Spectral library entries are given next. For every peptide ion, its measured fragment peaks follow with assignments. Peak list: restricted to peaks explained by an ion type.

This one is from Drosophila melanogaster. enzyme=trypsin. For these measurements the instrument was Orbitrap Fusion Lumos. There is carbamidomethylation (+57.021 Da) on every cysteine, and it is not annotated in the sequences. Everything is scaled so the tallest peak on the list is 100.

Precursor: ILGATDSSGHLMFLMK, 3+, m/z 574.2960
147.113 (7) y1
199.180 (26) a2
227.176 (6) b2
278.153 (8) y2
391.232 (8) y3
538.301 (6) y4
919.480 (8) y7
976.503 (9) y8
1265.602 (9) y11
1366.661 (31) y12
1494.704 (100) y14
1607.781 (25) y15
Certainty: confident, 99%

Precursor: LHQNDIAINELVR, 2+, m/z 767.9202
175.119 (14) y1
223.154 (10) a2
251.151 (40) b2
379.205 (16) b3
608.279 (20) b5
711.380 (57) y12 2+
814.487 (27) y7
1156.632 (42) y10
1284.673 (100) y11
Certainty: confident, 99%

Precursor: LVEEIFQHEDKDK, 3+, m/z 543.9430
147.112 (4) y1
185.164 (30) a2
213.158 (9) b2
259.090 (6) int. EE
262.140 (4) y2
523.749 (7) y8 2+
580.291 (8) y9 2+
634.302 (5) y5
644.810 (7) y10 2+
758.872 (18) y12 2+
771.377 (10) y6
1046.488 (11) y8
1399.653 (49) y11-H2O
1417.661 (100) y11
Certainty: confident, 99%